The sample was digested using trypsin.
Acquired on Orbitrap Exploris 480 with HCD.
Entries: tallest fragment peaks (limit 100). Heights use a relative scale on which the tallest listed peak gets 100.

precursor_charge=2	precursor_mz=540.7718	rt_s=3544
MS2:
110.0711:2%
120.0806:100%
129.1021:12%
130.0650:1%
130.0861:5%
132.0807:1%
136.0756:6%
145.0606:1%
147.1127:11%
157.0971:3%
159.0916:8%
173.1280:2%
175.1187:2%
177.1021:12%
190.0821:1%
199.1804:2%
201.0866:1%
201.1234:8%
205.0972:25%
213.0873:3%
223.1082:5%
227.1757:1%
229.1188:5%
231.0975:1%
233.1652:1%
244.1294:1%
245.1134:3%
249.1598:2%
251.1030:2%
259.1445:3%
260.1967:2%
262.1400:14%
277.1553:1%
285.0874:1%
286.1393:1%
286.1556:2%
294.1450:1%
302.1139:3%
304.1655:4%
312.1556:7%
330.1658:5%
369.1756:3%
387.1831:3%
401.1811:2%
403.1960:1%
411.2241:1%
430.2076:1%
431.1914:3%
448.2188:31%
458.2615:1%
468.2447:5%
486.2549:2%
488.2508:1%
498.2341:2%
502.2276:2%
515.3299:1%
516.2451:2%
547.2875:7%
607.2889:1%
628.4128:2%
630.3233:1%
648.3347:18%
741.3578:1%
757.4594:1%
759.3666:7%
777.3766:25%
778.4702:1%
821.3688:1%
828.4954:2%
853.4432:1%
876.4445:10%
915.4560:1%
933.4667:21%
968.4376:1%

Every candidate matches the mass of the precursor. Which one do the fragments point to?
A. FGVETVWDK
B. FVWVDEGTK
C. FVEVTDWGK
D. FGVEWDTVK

Chosen: A (FGVETVWDK).

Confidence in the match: confident, 99%
Annotated peaks: 147.1127: y1 +K; 262.1400: y2 +D; 448.2188: y3 +W; 547.2875: y4 +V; 648.3347: y5 +T; 777.3766: y6 +E; 876.4445: y7 +V; 933.4667: y8 +G; 205.0972: b2 +FG; 304.1655: b3 +V; 129.1021: y1-H2O; 130.0861: y1-NH3; 244.1294: y2-H2O; 245.1134: y2-NH3; 430.2076: y3-H2O; 431.1914: y3-NH3; 630.3233: y5-H2O; 759.3666: y6-H2O; 915.4560: y8-H2O; 286.1556: b3-H2O; 516.2451: b5-H2O; 177.1021: a2; 157.0971: int GV; 173.1280: int TV-CO; 201.1234: int TV; 213.0873: int ET-H2O; 229.1188: int VE; 231.0975: int ET; 286.1393: int GVE; 302.1139: int WD; 312.1556: int VET-H2O; 330.1658: int VET; 401.1811: int VWD; 502.2276: int TVWD; 120.0806: imm. F; 159.0916: imm. W